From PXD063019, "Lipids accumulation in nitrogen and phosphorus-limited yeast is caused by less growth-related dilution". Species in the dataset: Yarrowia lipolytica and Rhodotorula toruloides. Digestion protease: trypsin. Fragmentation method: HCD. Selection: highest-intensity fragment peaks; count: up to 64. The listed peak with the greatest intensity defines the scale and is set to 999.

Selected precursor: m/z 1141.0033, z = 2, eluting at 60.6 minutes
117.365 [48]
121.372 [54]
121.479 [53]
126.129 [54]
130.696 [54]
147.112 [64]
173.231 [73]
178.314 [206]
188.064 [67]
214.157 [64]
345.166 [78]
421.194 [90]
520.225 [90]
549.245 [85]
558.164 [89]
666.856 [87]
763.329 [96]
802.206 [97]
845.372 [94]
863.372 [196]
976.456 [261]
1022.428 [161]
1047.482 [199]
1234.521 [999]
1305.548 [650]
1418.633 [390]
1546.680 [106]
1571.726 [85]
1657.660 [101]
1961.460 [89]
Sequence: PMGYASQQIAPDMQDVQMDR (90%)
PTMs: none; Explained intensity: 71%; Cleavages seen: 9 of 19; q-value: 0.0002; From protein: BY PROTMAP: gi|472580356|gb|EMS18166.1| peroxisomal biogenesis factor 5 [Rhodosporidium toruloides NP11] gi|647398419|emb|CDR42278.1| RHTO0S06e12222g1_1 [Rhodosporidium toruloides] (FGENESH: predicted gene_3.668, A0A0K3CGR8); Protein positions: 183-202; Measured neutral mass: 2279.992 Da; Stretches of unproven order: P1-A5, S6-Q7, P11-D12, M13-Q14, D15-V16, M18-R20
Annotated peaks: 1234.521 (y10+) | 1305.548 (y11+) | 1418.633 (y12+) | 976.456 (b9+) | 1047.482 (b10+) | 863.372 (b8+) | 1022.428 (y8+) | 1546.680 (y13+) | 763.329 (y6+) | 845.372 (b8-H2O+) | 520.225 (b5+) | 421.194 (y3+) | 549.245 (y4+)